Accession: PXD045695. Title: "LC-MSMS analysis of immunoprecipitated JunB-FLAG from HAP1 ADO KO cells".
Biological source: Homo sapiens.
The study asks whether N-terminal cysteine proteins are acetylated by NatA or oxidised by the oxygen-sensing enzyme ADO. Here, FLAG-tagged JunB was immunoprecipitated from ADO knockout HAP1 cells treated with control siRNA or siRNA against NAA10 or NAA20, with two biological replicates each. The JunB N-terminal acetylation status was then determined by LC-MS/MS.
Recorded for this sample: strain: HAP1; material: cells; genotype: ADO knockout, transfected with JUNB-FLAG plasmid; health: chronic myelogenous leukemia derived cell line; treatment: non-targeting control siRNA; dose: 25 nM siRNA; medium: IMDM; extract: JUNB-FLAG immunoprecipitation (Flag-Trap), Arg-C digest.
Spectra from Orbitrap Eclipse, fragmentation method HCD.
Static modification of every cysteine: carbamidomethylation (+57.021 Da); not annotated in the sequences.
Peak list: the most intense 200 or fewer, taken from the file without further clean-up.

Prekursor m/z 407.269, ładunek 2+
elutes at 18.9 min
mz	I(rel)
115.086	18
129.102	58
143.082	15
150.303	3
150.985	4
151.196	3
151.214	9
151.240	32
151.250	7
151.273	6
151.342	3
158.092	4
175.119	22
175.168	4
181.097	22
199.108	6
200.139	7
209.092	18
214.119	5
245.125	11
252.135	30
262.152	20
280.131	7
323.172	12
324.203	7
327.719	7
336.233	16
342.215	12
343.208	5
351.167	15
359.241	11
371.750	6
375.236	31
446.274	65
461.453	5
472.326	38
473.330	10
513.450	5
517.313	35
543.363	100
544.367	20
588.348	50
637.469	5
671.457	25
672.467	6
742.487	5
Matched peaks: 175.119 y1 | 359.241 y3 | 472.326 y4 | 543.363 y5 | 671.457 y6 | 336.233 y6^2 | 742.487 y7 | 371.750 y7^2 | 143.082 b2 | 342.215 b4 | 158.092 y1-NH3 | 327.719 y6-NH3^2 | 324.203 b4-H2O | 115.086 a2 | 473.330 y4 M+1 | 544.367 y5 M+1
First choice: AAKALLAR (0.99)
PTMs: none; Formula: C36H68N12O9; Calculated monoisotopic mass: 812.5232 Da; Share of listed intensity explained: 39%; From protein: Glutamate--cysteine ligase regulatory subunit (GCLM, P48507); Protein positions: 7-14; Measured neutral mass: 812.523 Da